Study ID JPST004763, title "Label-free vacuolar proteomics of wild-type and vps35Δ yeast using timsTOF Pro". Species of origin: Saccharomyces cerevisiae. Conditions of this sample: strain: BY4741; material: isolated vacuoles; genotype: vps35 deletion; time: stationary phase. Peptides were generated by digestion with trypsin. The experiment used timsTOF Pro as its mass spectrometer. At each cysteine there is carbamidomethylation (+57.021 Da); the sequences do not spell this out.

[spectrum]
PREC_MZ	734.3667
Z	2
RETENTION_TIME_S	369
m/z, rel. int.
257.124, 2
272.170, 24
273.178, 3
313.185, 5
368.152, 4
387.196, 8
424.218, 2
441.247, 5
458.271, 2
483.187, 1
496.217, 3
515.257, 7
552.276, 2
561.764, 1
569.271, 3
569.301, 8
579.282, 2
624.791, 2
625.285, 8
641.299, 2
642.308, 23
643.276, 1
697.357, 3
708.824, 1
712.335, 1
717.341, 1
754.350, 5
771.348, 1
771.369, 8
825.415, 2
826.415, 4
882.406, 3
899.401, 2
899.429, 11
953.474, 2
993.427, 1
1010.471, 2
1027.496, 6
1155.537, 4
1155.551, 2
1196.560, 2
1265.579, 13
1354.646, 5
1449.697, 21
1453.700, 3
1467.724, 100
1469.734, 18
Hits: {"LAQQQQQQQDPR": "99%"}
Theoretical neutral mass: 1466.7226 Da | Precursor error: -2.6 ppm | Matched intensity: 75% | Cleavages seen: 10 of 11 | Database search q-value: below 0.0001 | Source protein: Phosphatidylinositol 4,5-bisphosphate-binding protein SLM1 (SLM1, P40485)
Fragment annotation:
- int QQ, 257.124
- y_2, 272.170
- b_3, 313.185
- y_3, 387.196
- b_4-NH3, 424.218
- b_4, 441.247
- y_4, 515.257
- b_5-NH3, 552.276
- y_9-H2O²⁺, 569.271
- b_5, 569.301
- y_10²⁺, 642.308
- b_6, 697.357
- y_6-NH3, 754.350
- y_6, 771.369
- b_7, 825.415
- y_7-NH3, 882.406
- y_7, 899.429
- b_8, 953.474
- y_8-NH3, 1010.471
- y_8, 1027.496
- y_9, 1155.551
- b_10, 1196.560
- y_10-H2O, 1265.579
- y_11, 1354.646
- precursor, 1467.724